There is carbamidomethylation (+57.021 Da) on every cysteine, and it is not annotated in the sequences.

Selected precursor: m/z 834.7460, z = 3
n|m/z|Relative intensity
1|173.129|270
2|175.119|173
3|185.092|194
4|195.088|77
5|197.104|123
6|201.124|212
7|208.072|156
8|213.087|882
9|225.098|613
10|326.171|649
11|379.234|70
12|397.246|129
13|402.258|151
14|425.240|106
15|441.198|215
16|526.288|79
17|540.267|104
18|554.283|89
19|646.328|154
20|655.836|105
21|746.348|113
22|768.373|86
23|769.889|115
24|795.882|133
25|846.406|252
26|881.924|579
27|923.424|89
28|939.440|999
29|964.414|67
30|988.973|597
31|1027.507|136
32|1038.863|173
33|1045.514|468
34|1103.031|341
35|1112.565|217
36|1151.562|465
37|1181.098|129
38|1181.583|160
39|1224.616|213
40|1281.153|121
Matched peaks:
- y1 +R, 175.12
- y3 +AR, 402.26
- y5 +ED, 646.33
- y12 2+, 746.35
- y13 2+ +V, 795.88
- y14 2+ +T, 846.41
- y15 2+ +A, 881.92
- y16 2+ +D, 939.44
- y17 2+ +V, 988.97
- y18 2+ +L, 1045.51
- y19 2+ +D, 1103.03
- y20 2+ +P, 1151.56
- b2 +VT, 201.12
- b5 +PDL, 526.29
- y8-NH3, 964.41
- a2, 173.13
- internal-PD-CO, 185.09
- internal-PD, 213.09
- internal-PDL, 326.17
- internal-PDLV, 425.24
- internal-PDLVD, 540.27
Best hit: VTPDLVDATVFYTVYGDEDARR (prob. 99%)
Modified residues: none
Chemical formula: C111H168N28O38
Backbone bonds with an ion: 12 of 21
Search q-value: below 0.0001
Protein: Ribosome-binding factor A (rbfA, Q0RDS6)
Species: Frankia alni
Neutral mass: 2501.216 Da
Order taken from the database: V1-T2, F11-D17, E18-D19, A20-R21

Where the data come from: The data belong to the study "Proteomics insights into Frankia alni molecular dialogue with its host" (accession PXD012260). Organism(s): Frankia alni ACN14a. The sample: strain: ACN14a. Cleaved with trypsin. Measurements were performed with Q Exactive as the instrument.